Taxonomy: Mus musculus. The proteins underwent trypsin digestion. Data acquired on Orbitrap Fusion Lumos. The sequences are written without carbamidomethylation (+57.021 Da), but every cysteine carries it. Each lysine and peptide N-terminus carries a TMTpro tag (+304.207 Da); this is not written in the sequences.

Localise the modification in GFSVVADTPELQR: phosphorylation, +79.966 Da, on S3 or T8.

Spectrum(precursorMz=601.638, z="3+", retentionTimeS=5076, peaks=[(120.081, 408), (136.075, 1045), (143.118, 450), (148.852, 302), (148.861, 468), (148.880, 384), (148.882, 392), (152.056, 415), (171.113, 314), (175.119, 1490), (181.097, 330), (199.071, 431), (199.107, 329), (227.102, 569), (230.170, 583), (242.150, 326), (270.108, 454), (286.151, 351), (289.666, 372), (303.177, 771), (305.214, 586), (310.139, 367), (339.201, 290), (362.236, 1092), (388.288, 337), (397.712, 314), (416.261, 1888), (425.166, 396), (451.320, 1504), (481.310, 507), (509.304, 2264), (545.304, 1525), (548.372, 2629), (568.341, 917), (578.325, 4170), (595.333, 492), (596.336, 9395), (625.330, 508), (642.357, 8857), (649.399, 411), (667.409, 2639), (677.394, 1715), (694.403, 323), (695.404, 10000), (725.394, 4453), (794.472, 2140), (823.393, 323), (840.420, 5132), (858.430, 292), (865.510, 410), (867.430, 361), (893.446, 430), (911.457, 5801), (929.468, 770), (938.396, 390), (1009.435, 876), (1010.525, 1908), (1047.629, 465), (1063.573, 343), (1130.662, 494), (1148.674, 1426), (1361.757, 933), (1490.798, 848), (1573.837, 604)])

T8 is the site: GFSVVADT[Phospho]PELQR. b3 at 596.336, b4 at 695.404 and b5 at 794.472 can be explained by T8 but not by S3.

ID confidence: confident
Peaks accounted for:
120.081	Imm-F
143.118	VA-CO internal
171.113	VA internal
175.119	y1
199.107	PE-CO internal
227.102	PE internal
242.150	LQ internal
286.151	y2-NH3
303.177	y2
305.214	whole tag
362.236	b1
416.261	y3
481.310	a2
509.304	b2
545.304	y4
568.341	a3
578.325	b3-H2O
596.336	b3
625.330	y5-NH3
642.357	y5
667.409	a4
677.394	b4-H2O
695.404	b4
725.394	y6-H3PO4
794.472	b5
840.420	y7-H3PO4
865.510	b6
911.457	y8-H3PO4
938.396	y7
1009.435	y8
1010.525	y9-H3PO4
1063.573	b8-H3PO4